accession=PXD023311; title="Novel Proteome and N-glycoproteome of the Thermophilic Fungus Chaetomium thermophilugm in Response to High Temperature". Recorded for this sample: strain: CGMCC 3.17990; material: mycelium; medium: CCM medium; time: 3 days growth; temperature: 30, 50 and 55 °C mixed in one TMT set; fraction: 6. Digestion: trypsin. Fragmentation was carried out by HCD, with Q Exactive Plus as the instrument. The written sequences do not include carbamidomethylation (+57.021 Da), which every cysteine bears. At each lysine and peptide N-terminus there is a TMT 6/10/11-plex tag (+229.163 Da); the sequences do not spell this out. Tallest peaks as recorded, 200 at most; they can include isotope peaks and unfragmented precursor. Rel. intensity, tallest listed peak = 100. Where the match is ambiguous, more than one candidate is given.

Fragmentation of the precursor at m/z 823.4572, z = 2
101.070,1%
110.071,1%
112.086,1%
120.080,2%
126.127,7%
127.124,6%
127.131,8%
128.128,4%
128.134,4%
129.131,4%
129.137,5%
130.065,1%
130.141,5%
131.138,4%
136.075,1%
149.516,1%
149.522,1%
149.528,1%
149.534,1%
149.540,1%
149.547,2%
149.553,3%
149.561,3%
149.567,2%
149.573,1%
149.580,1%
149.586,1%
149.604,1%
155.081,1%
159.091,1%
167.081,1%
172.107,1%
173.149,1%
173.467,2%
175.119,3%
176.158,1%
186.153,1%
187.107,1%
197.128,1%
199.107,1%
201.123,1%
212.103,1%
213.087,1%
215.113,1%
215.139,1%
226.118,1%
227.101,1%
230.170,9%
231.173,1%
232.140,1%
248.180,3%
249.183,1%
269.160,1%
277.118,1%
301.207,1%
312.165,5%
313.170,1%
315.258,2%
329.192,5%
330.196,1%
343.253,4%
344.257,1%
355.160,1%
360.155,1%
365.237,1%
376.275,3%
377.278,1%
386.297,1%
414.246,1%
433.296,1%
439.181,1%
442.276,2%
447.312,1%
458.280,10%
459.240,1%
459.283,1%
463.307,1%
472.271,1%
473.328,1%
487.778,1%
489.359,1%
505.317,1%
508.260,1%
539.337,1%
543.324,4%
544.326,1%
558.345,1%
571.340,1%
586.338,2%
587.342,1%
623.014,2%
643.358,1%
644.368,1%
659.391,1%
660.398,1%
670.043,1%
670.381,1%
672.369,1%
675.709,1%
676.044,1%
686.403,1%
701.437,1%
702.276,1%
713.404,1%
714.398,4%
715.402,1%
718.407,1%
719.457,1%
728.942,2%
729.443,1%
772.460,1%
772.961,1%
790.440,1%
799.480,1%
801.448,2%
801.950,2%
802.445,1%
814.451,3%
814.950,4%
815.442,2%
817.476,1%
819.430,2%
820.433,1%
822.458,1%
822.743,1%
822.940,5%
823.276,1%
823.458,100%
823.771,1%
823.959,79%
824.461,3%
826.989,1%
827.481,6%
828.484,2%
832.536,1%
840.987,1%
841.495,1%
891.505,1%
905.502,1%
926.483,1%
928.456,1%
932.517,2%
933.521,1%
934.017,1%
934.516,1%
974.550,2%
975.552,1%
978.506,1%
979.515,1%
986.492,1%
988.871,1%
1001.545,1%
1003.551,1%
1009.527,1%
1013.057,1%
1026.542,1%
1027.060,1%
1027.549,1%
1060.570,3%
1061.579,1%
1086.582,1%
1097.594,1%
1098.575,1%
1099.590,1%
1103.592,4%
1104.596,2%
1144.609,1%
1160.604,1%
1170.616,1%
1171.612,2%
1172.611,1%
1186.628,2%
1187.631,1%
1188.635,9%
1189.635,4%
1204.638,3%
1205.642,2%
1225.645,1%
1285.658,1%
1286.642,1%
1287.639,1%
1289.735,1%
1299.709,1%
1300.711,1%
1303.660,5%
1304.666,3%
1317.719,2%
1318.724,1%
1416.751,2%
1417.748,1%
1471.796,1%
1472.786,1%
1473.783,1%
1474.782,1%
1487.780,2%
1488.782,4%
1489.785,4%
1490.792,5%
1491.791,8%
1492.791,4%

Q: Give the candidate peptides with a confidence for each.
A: LDQGALFETLPGR, 0.99

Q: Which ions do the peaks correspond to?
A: 101.070 immonium Q, 112.086 immonium R-NH3, 120.080 immonium F, 126.127 tag reporter, 127.124 tag reporter, 127.131 tag reporter, 128.128 tag reporter, 128.134 tag reporter, 129.131 tag reporter, 129.137 tag reporter, 130.141 tag reporter, 131.138 tag reporter, 155.081 internal PG, 175.119 y1, 197.128 internal TL-H2O, 215.113 y2-NH3, 215.139 internal TL, 230.170 tag ion, 231.173 tag ion isotope, 232.140 y2, 277.118 internal FE, 312.165 y3-NH3, 313.170 y3-NH3 isotope, 315.258 a1, 329.192 y3, 330.196 y3 isotope, 343.253 b1, 344.257 b1 isotope, 442.276 y4, 458.280 b2, 459.283 b2 isotope, 543.324 y5, 544.326 y5 isotope, 558.345 a3, 586.338 b3, 587.342 b3 isotope, 643.358 b4, 672.369 y6, 686.403 a5, 714.398 b5, 715.402 b5 isotope, 799.480 a6, 814.451 parent-H2O 2+, 814.950 parent-NH3 2+, 819.430 y7, 820.433 y7 isotope, 823.458 parent 2+, 823.959 parent 2+ isotope, 824.461 parent 2+ 2nd isotope, 827.481 b6, 828.484 b6 isotope, 932.517 y8, 933.521 y8 isotope, 934.516 y8 2nd isotope, 974.550 b7, 975.552 b7 isotope, 1003.551 y9, 1060.570 y10, 1061.579 y10 isotope, 1103.592 b8, 1104.596 b8 isotope, 1170.616 y11-H2O, 1171.612 y11-NH3, 1172.611 y11-NH3 isotope, 1186.628 b9-H2O, 1187.631 b9-H2O isotope, 1188.635 y11, 1189.635 y11 isotope, 1204.638 b9, 1205.642 b9 isotope, 1285.658 y12-H2O, 1286.642 y12-NH3, 1287.639 y12-NH3 isotope, 1289.735 a10, 1299.709 b10-H2O, 1300.711 b10-H2O isotope, 1303.660 y12, 1304.666 y12 isotope, 1317.719 b10, 1318.724 b10 isotope, 1471.796 b12, 1472.786 b12 isotope, 1473.783 b12 2nd isotope, 1474.782 b12 3rd isotope

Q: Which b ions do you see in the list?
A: b1, b2, b3, b4, b5, b6, b7, b8, b9, b10 and b12.